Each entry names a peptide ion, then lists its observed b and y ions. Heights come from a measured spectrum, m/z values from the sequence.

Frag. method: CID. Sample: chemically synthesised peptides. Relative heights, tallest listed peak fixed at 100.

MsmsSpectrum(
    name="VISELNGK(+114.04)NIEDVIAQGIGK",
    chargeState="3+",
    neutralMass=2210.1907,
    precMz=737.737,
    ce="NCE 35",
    MZ=[213.160, 300.192, 317.218, 343.713, 374.240, 393.248, 429.234, 502.298, 515.282, 535.285, 542.318, 571.824, 573.336, 591.828, 628.846, 656.361, 686.420, 713.383, 749.915, 763.396, 778.426, 785.488, 819.938, 835.447, 855.457, 891.989, 900.515, 919.486, 947.997, 955.521, 956.510, 1000.026, 1004.539, 1029.557, 1033.050, 1056.568, 1069.564, 1142.642, 1182.648, 1256.684, 1426.717, 1525.786],
    rel_int=[3.0, 3.0, 3.0, 9.0, 25.0, 3.0, 11.0, 22.0, 4.0, 3.0, 10.0, 6.0, 69.0, 15.0, 5.0, 25.0, 70.0, 22.0, 12.0, 49.0, 15.0, 14.0, 28.0, 20.0, 22.0, 10.0, 30.0, 25.0, 24.0, 9.0, 17.0, 100.0, 60.0, 24.0, 12.0, 4.0, 5.0, 2.0, 5.0, 2.0, 2.0, 1.0],
    annotation=["b2", "b3", "y3", "y7^2+", "y4", "y8^2+", "b4", "y5", "y10^2+", "b9^2+", "b5", "y11^2+", "y6", "b10^2+", "y12^2+", "b6", "y7", "b7", "y13^2+", "b13^2+", "y14^2+", "y8", "b14^2+", "y15^2+", "b15^2+", "y16^2+", "y9", "b16^2+", "b17^2+", "b8", "y17^2+", "y18^2+", "b18^2+", "y10", "b19^2+", "y19^2+", "b9", "y11", "b10", "y12", "b12", "b13"]
)

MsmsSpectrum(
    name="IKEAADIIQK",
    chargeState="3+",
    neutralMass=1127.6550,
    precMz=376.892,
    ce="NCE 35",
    MZ=[147.113, 194.631, 242.186, 251.173, 257.155, 275.171, 308.687, 314.669, 344.205, 371.229, 388.255, 427.753, 442.266, 444.245, 491.782, 501.340, 508.293, 513.303, 616.366, 628.330, 741.414, 854.498],
    rel_int=[6.0, 7.0, 9.0, 21.0, 21.0, 14.0, 12.0, 39.0, 4.0, 7.0, 100.0, 4.0, 4.0, 2.0, 6.0, 26.0, 49.0, 14.0, 21.0, 47.0, 10.0, 1.0],
    annotation=["y1", "y3^2+", "b2", "y4^2+", "b5^2+", "y2", "y5^2+", "b6^2+", "y6^2+", "b3", "y3", "b8^2+", "b4", "y8^2+", "b9^2+", "y4", "y9^2+", "b5", "y5", "b6", "b7", "b8"]
)

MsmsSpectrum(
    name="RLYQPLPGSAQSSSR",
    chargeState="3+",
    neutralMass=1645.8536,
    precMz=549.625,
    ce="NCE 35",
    MZ=[262.151, 281.161, 329.687, 349.183, 386.229, 434.756, 436.215, 438.712, 463.266, 506.782, 542.301, 543.781, 561.314, 564.274, 606.330, 635.311, 649.846, 693.362, 722.343, 736.878, 771.451, 779.364, 876.417],
    rel_int=[1.0, 7.0, 57.0, 3.0, 78.0, 2.0, 4.0, 89.0, 2.0, 4.0, 4.0, 2.0, 42.0, 6.0, 4.0, 2.0, 7.0, 5.0, 2.0, 1.0, 42.0, 2.0, 100.0],
    annotation=["y2", "b4^2+", "b5^2+", "y3", "b6^2+", "b7^2+", "y4", "y9^2+", "b8^2+", "b9^2+", "b10^2+", "y11^2+", "b4", "y5", "b11^2+", "y6", "b12^2+", "b13^2+", "y7", "b14^2+", "b6", "y8", "y9"]
)

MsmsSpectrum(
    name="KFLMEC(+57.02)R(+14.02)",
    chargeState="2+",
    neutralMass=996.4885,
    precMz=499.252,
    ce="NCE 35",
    MZ=[189.135, 260.651, 276.171, 349.165, 361.670, 389.255, 435.204, 478.208, 520.295, 609.248, 649.338, 722.332, 809.368, 869.401],
    rel_int=[2.0, 2.0, 8.0, 25.0, 1.0, 5.0, 3.0, 13.0, 5.0, 31.0, 13.0, 71.0, 1.0, 100.0],
    annotation=["y1", "b4^2+", "b2", "y2", "y5^2+", "b3", "y6^2+", "y3", "b4", "y4", "b5", "y5", "b6", "y6"]
)

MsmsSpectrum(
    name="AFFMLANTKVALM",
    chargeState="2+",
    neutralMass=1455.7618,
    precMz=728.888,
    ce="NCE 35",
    MZ=[263.142, 334.180, 366.181, 433.248, 497.222, 512.768, 561.343, 562.302, 597.821, 610.306, 619.835, 654.363, 662.391, 681.343, 693.370, 776.433, 795.386, 847.471, 896.433, 960.555, 1024.528, 1091.595, 1123.597, 1194.634, 1307.718],
    rel_int=[10.0, 2.0, 4.0, 4.0, 4.0, 2.0, 6.0, 13.0, 37.0, 14.0, 5.0, 100.0, 6.0, 15.0, 1.0, 11.0, 3.0, 34.0, 6.0, 12.0, 12.0, 2.0, 18.0, 56.0, 11.0],
    annotation=["y2", "y3", "b3", "y4", "b4", "b9^2+", "y5", "b10^2+", "b11^2+", "b5", "y11^2+", "b12^2+", "y6", "b6", "y12^2+", "y7", "b7", "y8", "b8", "y9", "b9", "y10", "b10", "b11", "b12"]
)

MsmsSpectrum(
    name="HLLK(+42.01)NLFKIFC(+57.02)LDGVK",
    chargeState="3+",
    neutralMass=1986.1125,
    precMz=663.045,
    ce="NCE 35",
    MZ=[251.150, 303.203, 324.695, 346.176, 364.234, 381.237, 418.230, 476.252, 518.819, 531.314, 534.340, 540.299, 575.361, 613.834, 648.383, 691.344, 727.397, 761.467, 785.452, 812.450, 838.413, 842.966, 868.992, 871.477, 908.535, 921.011, 925.534, 951.497, 1036.630, 1079.592, 1149.714, 1226.660],
    rel_int=[14.0, 15.0, 2.0, 5.0, 2.0, 4.0, 2.0, 2.0, 1.0, 3.0, 4.0, 8.0, 18.0, 3.0, 12.0, 11.0, 4.0, 14.0, 3.0, 15.0, 32.0, 25.0, 100.0, 5.0, 27.0, 7.0, 47.0, 24.0, 6.0, 8.0, 2.0, 3.0],
    annotation=["b2", "y3", "b5^2+", "y6^2+", "b3", "b6^2+", "y4", "y8^2+", "b8^2+", "y5", "b4", "y9^2+", "b9^2+", "y10^2+", "b5", "y6", "y12^2+", "b6", "b12^2+", "y13^2+", "y7", "b13^2+", "y14^2+", "b14^2+", "b7", "b15^2+", "y15^2+", "y8", "b8", "y9", "b9", "y10"]
)

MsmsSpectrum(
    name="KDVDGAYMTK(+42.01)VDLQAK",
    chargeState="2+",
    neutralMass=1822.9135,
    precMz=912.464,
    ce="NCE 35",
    MZ=[343.198, 346.208, 440.697, 458.225, 459.293, 491.221, 515.246, 538.294, 574.320, 576.274, 586.283, 625.808, 655.345, 673.388, 683.321, 683.855, 739.863, 741.369, 749.346, 790.903, 803.893, 839.411, 843.493, 848.417, 880.387, 944.541, 981.435, 1075.582, 1151.540, 1238.645, 1250.609, 1309.682, 1365.635, 1366.703, 1478.720, 1481.730, 1580.799, 1606.778, 1677.815, 1695.826],
    rel_int=[4.0, 4.0, 4.0, 36.0, 31.0, 1.0, 3.0, 2.0, 23.0, 2.0, 13.0, 1.0, 2.0, 19.0, 3.0, 1.0, 2.0, 2.0, 18.0, 4.0, 1.0, 11.0, 25.0, 10.0, 57.0, 36.0, 13.0, 48.0, 17.0, 54.0, 21.0, 11.0, 37.0, 100.0, 12.0, 15.0, 9.0, 10.0, 7.0, 10.0],
    annotation=["b3", "y3", "b8^2+", "b4", "y4", "b9^2+", "b5", "y9^2+", "y5", "b10^2+", "b6", "b11^2+", "y11^2+", "y6", "b12^2+", "y12^2+", "b13^2+", "y13^2+", "b7", "y14^2+", "b14^2+", "b15^2+", "y7", "y15^2+", "b8", "y8", "b9", "y9", "b10", "y10", "b11", "y11", "b12", "y12", "b13", "y13", "y14", "b14", "b15", "y15"]
)

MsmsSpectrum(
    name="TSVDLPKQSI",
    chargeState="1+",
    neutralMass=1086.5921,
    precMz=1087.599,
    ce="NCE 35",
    MZ=[347.193, 475.287, 516.266, 572.340, 613.319, 685.424, 741.414, 800.451, 869.473, 899.520, 956.505],
    rel_int=[2.0, 5.0, 2.0, 100.0, 2.0, 29.0, 3.0, 9.0, 49.0, 4.0, 24.0],
    annotation=["y3", "y4", "b5", "y5", "b6", "y6", "b7", "y7", "b8", "y8", "b9"]
)

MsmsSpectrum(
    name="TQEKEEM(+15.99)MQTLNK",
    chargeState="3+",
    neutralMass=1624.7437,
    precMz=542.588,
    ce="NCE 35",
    MZ=[230.114, 261.156, 359.156, 367.697, 374.240, 441.215, 446.689, 475.287, 487.251, 505.736, 512.210, 576.239, 603.346, 616.294, 626.763, 634.305, 683.305, 698.826, 734.387, 740.326, 745.336, 762.855, 881.422, 892.372, 1023.412],
    rel_int=[12.0, 3.0, 3.0, 2.0, 3.0, 4.0, 9.0, 12.0, 1.0, 2.0, 5.0, 3.0, 9.0, 1.0, 3.0, 11.0, 2.0, 100.0, 10.0, 4.0, 3.0, 5.0, 1.0, 3.0, 1.0],
    annotation=["b2", "y2", "b3", "y6^2+", "y3", "y7^2+", "b7^2+", "y4", "b4", "y8^2+", "b8^2+", "b9^2+", "y5", "b5", "b10^2+", "y10^2+", "b11^2+", "y11^2+", "y6", "b12^2+", "b6", "y12^2+", "y7", "b7", "b8"]
)